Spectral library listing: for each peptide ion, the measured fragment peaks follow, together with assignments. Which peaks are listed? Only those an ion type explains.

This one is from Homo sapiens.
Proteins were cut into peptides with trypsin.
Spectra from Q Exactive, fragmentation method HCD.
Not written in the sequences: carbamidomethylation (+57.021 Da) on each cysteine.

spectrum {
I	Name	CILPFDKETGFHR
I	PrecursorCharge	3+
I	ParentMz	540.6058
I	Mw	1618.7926
#1 110.072 <16> = immonium H
#2 120.081 <11> = immonium F
#3 133.043 <10> = a1
#4 175.119 <27> = y1
#5 217.133 <16> = internal PF-CO
#6 245.128 <6> = internal PF
#7 246.127 <100> = a2
#8 274.122 <21> = b2
#9 360.155 <15> = internal PFD
#10 516.266 <11> = y4
#11 568.774 <6> = y9++
#12 617.309 <41> = y5
#13 746.358 <16> = b6
#14 874.454 <12> = b7
#15 989.482 <9> = y8
}
Posterior probability: 99%

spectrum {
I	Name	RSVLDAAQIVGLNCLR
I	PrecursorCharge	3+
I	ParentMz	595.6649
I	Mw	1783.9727
#1 143.118 <62> = internal GL-CO
#2 158.092 <6> = y1-NH3
#3 171.113 <13> = internal GL
#4 175.119 <45> = y1
#5 200.103 <13> = internal AQ
#6 275.081 <7> = internal NC
#7 285.156 <11> = internal GLN
#8 321.682 <18> = b6++
#9 357.201 <23> = b7++
#10 448.232 <13> = y3
#11 545.251 <6> = y4-NH3
#12 562.278 <33> = y4
#13 571.319 <56> = b5
#14 642.356 <69> = b6
#15 675.361 <12> = y5
#16 685.398 <7> = a7
#17 713.391 <26> = b7
#18 732.382 <100> = y6
#19 813.457 <6> = a8
#20 831.447 <32> = y7
#21 841.449 <60> = b8
}
Posterior probability: 99%

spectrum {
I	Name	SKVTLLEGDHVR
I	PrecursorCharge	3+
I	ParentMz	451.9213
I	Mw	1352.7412
#1 110.072 <39> = immonium H
#2 158.092 <6> = y1-NH3
#3 173.128 <8> = internal VT-CO
#4 175.119 <100> = y1
#5 183.113 <28> = internal VT-H2O
#6 187.144 <87> = internal TL-CO
#7 201.124 <26> = internal VT
#8 215.139 <50> = internal TL
#9 216.134 <39> = b2
#10 243.134 <6> = internal LE
#11 256.165 <10> = b5-H2O++
#12 274.188 <25> = y2
#13 292.152 <8> = y5++
#14 297.195 <11> = b3-H2O
#15 315.202 <12> = b3
#16 347.667 <19> = y6-H2O++
#17 411.247 <74> = y3
#18 526.269 <7> = y4
#19 583.300 <50> = y5
#20 712.343 <42> = y6
#21 825.426 <37> = y7
}
Posterior probability: 99%